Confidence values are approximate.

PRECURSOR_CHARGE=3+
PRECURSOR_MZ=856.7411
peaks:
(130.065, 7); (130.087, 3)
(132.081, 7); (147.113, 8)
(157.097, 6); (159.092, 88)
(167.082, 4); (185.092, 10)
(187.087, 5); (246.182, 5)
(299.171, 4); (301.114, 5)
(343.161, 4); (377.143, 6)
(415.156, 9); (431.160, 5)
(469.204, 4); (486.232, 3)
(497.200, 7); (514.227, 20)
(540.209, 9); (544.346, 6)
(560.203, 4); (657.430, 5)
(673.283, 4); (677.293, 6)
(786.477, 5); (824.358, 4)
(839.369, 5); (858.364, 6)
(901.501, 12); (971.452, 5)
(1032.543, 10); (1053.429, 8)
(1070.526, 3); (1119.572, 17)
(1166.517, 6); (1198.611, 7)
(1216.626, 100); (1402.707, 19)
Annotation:
mz,ion
147.113,y1
246.182,y2
544.346,y5
657.430,y6
786.477,y7
901.501,y8
1032.543,y9
1119.572,y10
1216.626,y11
1402.707,y12
301.114,b3
415.156,b4
514.227,b5
677.293,b6
824.358,b7
1053.429,b9
1166.517,b10
130.087,y1-NH3
1198.611,y11-H2O
497.200,b5-NH3
486.232,a5
157.097,int(PS-CO)
167.082,int(PS-H2O)
185.092,int(PS)
299.171,int(INA)
343.161,int(NDI)
377.143,int(FND)
431.160,int(PSMD)
540.209,int(YFND)
560.203,int(PSMDE)
673.283,int(PSMDEI)
159.092,W immonium
Possible identities: {"DGQNVYFNDIWPSMDEINALVK": 0.99}
Modified residues: none; Theoretical neutral mass: 2567.2002 Da; Bond coverage: 16 of 21; Taxon: Bacillus subtilis; Precursor neutral mass: 2567.201 Da; Residues whose order the peaks leave open: D1-Q3, N8-D9, N18-L20

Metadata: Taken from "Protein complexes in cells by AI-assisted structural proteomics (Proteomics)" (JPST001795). organism=Bacillus subtilis subsp. subtilis str. 168. In-cell crosslinking mass spectrometry (DSSO crosslinker) and co-fractionation mass spectrometry were combined to identify protein–protein interactions in Bacillus subtilis 168. The interactions were then modelled with AlphaFold-Multimer. A whole-cell label-free proteome of untreated cells was used to estimate protein abundance. Experimental condition: strain: 168. The proteins underwent trypsin digestion. Tandem mass spectra were obtained on Q Exactive.